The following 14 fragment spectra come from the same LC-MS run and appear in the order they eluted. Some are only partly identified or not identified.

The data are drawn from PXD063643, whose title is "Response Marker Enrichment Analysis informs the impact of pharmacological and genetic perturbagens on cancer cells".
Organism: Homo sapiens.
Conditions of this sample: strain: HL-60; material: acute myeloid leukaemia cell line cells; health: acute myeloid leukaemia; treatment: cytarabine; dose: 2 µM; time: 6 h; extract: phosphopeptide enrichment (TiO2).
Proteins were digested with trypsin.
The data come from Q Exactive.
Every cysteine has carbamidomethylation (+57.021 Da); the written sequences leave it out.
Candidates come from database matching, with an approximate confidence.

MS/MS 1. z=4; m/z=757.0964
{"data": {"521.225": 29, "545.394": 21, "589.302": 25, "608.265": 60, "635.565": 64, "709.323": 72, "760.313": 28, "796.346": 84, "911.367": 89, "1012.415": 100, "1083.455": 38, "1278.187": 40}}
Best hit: QEKPAEKPAETPVATS[Phospho]PTATDSTSGDSSR (0.45); QEKPAEKPAET[Phospho]PVATSPTATDSTSGDSSR (0.35); QEKPAEKPAETPVAT[Phospho]SPTATDSTSGDSSR (0.05)
Protein match: UV excision repair protein RAD23 homolog B (RAD23B, P54727)
Species: Homo sapiens
Fragment assignments, assuming the first:
* 521.225 = y5
* 608.265 = y6
* 709.323 = y7
* 796.346 = y8
* 911.367 = y9
* 1012.415 = y10
* 1083.455 = y11

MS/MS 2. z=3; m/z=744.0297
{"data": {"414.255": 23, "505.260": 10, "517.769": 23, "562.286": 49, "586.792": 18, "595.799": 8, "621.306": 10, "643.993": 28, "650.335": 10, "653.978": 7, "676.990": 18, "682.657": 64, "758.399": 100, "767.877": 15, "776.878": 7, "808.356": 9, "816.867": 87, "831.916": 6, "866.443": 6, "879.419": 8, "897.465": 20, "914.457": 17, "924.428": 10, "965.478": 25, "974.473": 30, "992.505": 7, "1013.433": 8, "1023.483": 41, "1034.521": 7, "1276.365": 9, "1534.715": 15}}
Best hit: ALPTSKPEGSLHSS[Phospho]PVGPSSSK (0.75); ALPTSKPEGSLHS[Phospho]SPVGPSSSK (0.15)
Protein match: Zinc finger CCCH domain-containing protein 4 (ZC3H4, Q9UPT8)
Species: Homo sapiens
Fragment assignments, assuming the first:
* 505.260 = y5
* 562.286 = y6
* 758.399 = y8
* 816.867 = y16²⁺
* 924.428 = y18²⁺
* 1023.483 = y20²⁺
* 682.657 = y20³⁺
* 914.457 = y10-H3PO4
* 767.877 = y16-H3PO4²⁺
* 808.356 = y16-NH3²⁺
* 831.916 = y17-H3PO4²⁺
* 974.473 = y20-H3PO4²⁺

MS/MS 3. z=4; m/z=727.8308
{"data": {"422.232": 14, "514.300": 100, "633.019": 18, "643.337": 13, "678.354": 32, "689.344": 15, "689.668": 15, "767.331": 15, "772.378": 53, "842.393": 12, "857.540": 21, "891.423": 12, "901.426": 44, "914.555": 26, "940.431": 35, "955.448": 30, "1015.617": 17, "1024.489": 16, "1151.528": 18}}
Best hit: KVS[Phospho]MGKPDPLRDSGTDDQEEEPLER (0.25); KVSMGKPDPLRDS[Phospho]GTDDQEEEPLER (0.20); KVSMGKPDPLRDSGT[Phospho]DDQEEEPLER (0.15)
Fragment assignments, assuming the first:
* 514.300 = y4
* 643.337 = y5
* 772.378 = y6
* 901.426 = y7
* 940.431 = b17²⁺
* 891.423 = b17-H3PO4²⁺
* 955.448 = b18-H3PO4²⁺

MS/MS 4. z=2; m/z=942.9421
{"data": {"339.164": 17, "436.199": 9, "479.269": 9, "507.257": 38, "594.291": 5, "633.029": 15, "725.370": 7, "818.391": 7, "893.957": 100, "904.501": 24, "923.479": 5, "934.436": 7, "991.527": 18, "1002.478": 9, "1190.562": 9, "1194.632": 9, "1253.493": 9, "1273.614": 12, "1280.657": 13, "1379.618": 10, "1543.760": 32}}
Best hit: [Gln->pyro-Glu]-QGLGPASTTSPSPGPRS[Phospho]PK (0.85)
Bonds covered: 6 of 18
Protein match: Rho GTPase-activating protein 4 (ARHGAP4, P98171)
Species: Homo sapiens
Order taken from the database: Q1-G4, P5-A6, T9-S10, P11-S12, P13-K19
Fragment assignments:
* 818.391 = y7
* 1002.478 = y9
* 1190.562 = y11
* 339.164 = b4
* 507.257 = b6
* 594.291 = b7
* 904.501 = y9-H3PO4
* 991.527 = y10-H3PO4
* 1273.614 = y12-H2O
* 1280.657 = y13-H3PO4
* 1543.760 = b17-H3PO4
* 893.957 = p-H3PO4²⁺
* 934.436 = p-NH3²⁺

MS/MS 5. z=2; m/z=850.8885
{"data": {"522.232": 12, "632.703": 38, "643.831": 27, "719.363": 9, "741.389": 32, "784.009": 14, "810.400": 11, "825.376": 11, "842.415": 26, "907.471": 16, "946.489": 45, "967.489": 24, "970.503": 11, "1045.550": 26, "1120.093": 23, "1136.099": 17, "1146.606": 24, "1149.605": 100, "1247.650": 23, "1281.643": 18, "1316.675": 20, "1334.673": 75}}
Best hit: S[Phospho]QASTTVDINTQVEK (0.85); SQAS[Phospho]TTVDINTQVEK (0.05)
Bonds covered: 5 of 14
Protein match: Mediator of DNA damage checkpoint protein 1 (MDC1, Q14676)
Species: Homo sapiens
Order taken from the database: S1-A3, D8-K15
Fragment assignments, assuming the first:
* 946.489 = y8
* 1045.550 = y9
* 1146.606 = y10
* 1247.650 = y11
* 1334.673 = y12
* 1316.675 = y12-H2O

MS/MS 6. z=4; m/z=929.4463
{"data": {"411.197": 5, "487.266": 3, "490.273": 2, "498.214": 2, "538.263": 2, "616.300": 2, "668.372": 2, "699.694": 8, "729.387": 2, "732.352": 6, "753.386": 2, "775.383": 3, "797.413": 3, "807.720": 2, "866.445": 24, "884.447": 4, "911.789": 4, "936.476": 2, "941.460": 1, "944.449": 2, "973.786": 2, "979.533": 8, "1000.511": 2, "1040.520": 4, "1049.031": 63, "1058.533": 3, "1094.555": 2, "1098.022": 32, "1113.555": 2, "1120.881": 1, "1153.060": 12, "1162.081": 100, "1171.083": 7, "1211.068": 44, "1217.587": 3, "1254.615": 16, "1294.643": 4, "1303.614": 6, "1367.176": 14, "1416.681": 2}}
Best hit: LQQGAGLESPQGQPEPGAAS[Phospho]PQRQQDLHLESPQR (0.90)
Bonds covered: 12 of 33
Protein match: Coiled-coil domain-containing protein 86 (CCDC86, Q9H6F5)
Species: Homo sapiens
Order taken from the database: L1-L7, P10-Q11, G12-Q13, P14-E15, P16-Q25, S31-R34
Fragment assignments:
* 487.266 = y4
* 616.300 = y5
* 729.387 = y6
* 866.445 = y7
* 979.533 = y8
* 490.273 = y8²⁺
* 1094.555 = y9
* 1098.022 = y19²⁺
* 732.352 = y19³⁺
* 1211.068 = y21²⁺
* 807.720 = y21³⁺
* 1303.614 = y23²⁺
* 944.449 = y25³⁺
* 668.372 = b7
* 797.413 = b8
* 884.447 = b9
* 1294.643 = b13
* 936.476 = y16-H3PO4²⁺
* 1000.511 = y18-H3PO4²⁺
* 1049.031 = y19-H3PO4²⁺
* 1113.555 = y20-H3PO4²⁺
* 1162.081 = y21-H3PO4²⁺
* 1254.615 = y23-H3PO4²⁺
* 1367.176 = y25-H3PO4²⁺
* 538.263 = b6-NH3
* 411.197 = internal PQGQ

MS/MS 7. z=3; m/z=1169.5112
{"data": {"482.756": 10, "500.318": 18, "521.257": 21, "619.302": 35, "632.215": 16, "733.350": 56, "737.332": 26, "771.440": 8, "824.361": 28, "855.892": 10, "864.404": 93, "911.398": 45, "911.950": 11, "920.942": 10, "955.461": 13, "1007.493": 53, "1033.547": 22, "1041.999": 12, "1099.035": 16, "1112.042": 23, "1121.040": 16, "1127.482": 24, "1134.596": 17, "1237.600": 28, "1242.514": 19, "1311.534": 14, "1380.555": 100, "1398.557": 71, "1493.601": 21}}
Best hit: VAPGQRPAQGATGTDLDFDLSS[Phospho]DSESSSESEGTK (0.60); VAPGQRPAQGATGTDLDFDLS[Phospho]SDSESSSESEGTK (0.20)
Fragment assignments, assuming the first:
* 521.257 = y5
* 737.332 = y7
* 824.361 = y8
* 911.398 = y9
* 1127.482 = y11
* 1242.514 = y12
* 1033.547 = b11
* 1134.596 = b12
* 1311.534 = y13-H3PO4
* 1398.557 = y14-H3PO4

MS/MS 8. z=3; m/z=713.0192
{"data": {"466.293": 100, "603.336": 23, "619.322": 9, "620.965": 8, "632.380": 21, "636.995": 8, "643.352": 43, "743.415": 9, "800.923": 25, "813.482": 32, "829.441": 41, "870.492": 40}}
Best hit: LAS[Phospho]QGDSISSQLGPIHPPPR (0.90)
Bonds covered: 7 of 19
Protein match: Far upstream element-binding protein 2 (KHSRP, Q92945)
Species: Homo sapiens
Order taken from the database: L1-Q4, S7-I8, S9-L12, P14-I15, H16-R20
Fragment assignments:
* 603.336 = y5
* 813.482 = y7
* 870.492 = y8
* 643.352 = y12²⁺
* 743.415 = y14²⁺
* 800.923 = y15²⁺
* 829.441 = y16²⁺

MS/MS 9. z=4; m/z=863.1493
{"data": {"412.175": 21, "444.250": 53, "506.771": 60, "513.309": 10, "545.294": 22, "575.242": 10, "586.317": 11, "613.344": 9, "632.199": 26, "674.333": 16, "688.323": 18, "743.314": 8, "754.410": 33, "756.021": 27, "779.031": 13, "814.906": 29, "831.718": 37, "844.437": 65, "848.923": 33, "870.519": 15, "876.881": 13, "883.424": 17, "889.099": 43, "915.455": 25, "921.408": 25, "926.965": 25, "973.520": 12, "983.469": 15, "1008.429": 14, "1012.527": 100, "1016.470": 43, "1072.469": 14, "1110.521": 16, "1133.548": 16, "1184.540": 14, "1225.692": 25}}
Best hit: EYIPGQPPLSQSSDSS[Phospho]PTRNSEPAGLETPEAK (0.70); EYIPGQPPLSQSSDS[Phospho]SPTRNSEPAGLETPEAK (0.10)
Fragment assignments, assuming the first:
* 444.250 = y4
* 545.294 = y5
* 674.333 = y6
* 844.437 = y8
* 1012.527 = y10
* 506.771 = y10²⁺
* 848.923 = y16²⁺
* 1184.540 = y22²⁺
* 921.408 = y26³⁺
* 688.323 = b6
* 883.424 = y17-H3PO4²⁺
* 926.965 = y18-H3PO4²⁺

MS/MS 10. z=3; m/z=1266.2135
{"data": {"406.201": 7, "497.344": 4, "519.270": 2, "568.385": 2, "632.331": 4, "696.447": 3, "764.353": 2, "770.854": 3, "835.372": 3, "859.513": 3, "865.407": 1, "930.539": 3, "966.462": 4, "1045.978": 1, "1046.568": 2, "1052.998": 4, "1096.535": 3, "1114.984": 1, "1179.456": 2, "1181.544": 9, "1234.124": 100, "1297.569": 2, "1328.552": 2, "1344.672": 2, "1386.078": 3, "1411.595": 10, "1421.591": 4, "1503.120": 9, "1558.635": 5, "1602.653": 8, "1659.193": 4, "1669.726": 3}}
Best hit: KAALLAQYADVT[Phospho]DEEDEADEKDDSGATTMNIGSDK (0.85)
Bonds covered: 12 of 34
Protein match: Coiled-coil domain-containing protein 43 (CCDC43, Q96MW1)
Species: Homo sapiens
Order taken from the database: K1-L5, D10-K21, S24-A26, M29-N30, G32-K35
Fragment assignments:
* 406.201 = y4
* 519.270 = y5
* 764.353 = y7
* 865.407 = y8
* 966.462 = y9
* 1181.544 = y12
* 1411.595 = y14
* 497.344 = b5
* 568.385 = b6
* 696.447 = b7
* 859.513 = b8
* 930.539 = b9

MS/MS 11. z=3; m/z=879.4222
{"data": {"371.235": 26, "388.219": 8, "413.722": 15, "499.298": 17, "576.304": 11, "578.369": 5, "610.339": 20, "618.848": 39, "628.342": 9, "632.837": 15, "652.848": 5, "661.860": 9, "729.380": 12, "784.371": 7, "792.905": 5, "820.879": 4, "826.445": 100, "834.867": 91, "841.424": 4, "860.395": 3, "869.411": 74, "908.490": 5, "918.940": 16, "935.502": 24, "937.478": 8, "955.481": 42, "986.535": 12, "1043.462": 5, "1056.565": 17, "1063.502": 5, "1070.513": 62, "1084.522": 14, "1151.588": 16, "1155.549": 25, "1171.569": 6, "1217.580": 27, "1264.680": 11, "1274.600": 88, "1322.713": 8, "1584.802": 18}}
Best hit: VLRPPGGGSNFS[Phospho]LGFDEPTEQPVR (0.70); VLRPPGGGS[Phospho]NFSLGFDEPTEQPVR (0.15)
Protein match: Jupiter microtubule associated homolog 1 (JPT1, Q9UK76)
Species: Homo sapiens
Fragment assignments, assuming the first:
* 371.235 = y3
* 499.298 = y4
* 628.342 = y5
* 729.380 = y6
* 826.445 = y7
* 413.722 = y7²⁺
* 955.481 = y8
* 1070.513 = y9
* 1217.580 = y10
* 1274.600 = y11
* 935.502 = b10
* 610.339 = y5-H2O
* 937.478 = y8-H2O
* 1151.588 = b12-H3PO4
* 576.304 = b12-H3PO4²⁺
* 1264.680 = b13-H3PO4
* 632.837 = b13-H3PO4²⁺
* 1084.522 = b21-H3PO4²⁺

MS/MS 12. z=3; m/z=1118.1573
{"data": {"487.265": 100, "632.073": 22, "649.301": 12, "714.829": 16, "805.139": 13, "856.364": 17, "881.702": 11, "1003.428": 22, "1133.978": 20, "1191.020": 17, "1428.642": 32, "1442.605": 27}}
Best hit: TVAIS[Phospho]DAAQLPHDYCTTPGGTLFSTT[Phospho]PGGTR (0.05); T[Phospho]VAISDAAQLPHDYCTTPGGTLFSTT[Phospho]PGGTR (0.05); TVAISDAAQLPHDYCTT[Phospho]PGGTLFSTT[Phospho]PGGTR (0.05); T[Phospho]VAISDAAQLPHDYCTTPGGTLFS[Phospho]TTPGGTR (0.05)
Fragment assignments, assuming the first:
* 487.265 = y5
* 856.364 = y8
* 1003.428 = y9
* 1428.642 = y14
* 714.829 = y14²⁺

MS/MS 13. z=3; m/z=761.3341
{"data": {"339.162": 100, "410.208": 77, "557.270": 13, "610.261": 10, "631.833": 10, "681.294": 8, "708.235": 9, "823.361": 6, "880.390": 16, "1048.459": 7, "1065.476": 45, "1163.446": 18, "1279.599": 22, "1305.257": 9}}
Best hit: [Gln->pyro-Glu]-QQVAFYGQTLGQAQAHS[Phospho]QEQ (0.90)
Bonds covered: 5 of 19
Protein match: Far upstream element-binding protein 3 (FUBP3, Q96I24)
Species: Homo sapiens
Order taken from the database: Q1-V3, Y6-L10, G11-A15, H16-Q20
Fragment assignments:
* 708.235 = y5
* 1163.446 = y10
* 339.162 = b3
* 410.208 = b4
* 557.270 = b5
* 610.261 = y5-H3PO4
* 681.294 = y6-H3PO4
* 880.390 = y8-H3PO4
* 1065.476 = y10-H3PO4
* 1279.599 = y12-H3PO4

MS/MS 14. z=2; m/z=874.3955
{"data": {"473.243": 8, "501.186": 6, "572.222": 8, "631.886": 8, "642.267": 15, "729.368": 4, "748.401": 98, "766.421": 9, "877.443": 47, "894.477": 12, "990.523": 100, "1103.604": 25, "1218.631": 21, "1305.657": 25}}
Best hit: SS[Phospho]STSDILEPFTVER (0.30); SSS[Phospho]TSDILEPFTVER (0.25); S[Phospho]SSTSDILEPFTVER (0.25); SSST[Phospho]SDILEPFTVER (0.10)
Protein match: Ral GTPase-activating protein subunit alpha-1 (RALGAPA1, Q6GYQ0)
Species: Homo sapiens
Fragment assignments, assuming the first:
* 748.401 = y6
* 877.443 = y7
* 990.523 = y8
* 1103.604 = y9
* 1218.631 = y10
* 1305.657 = y11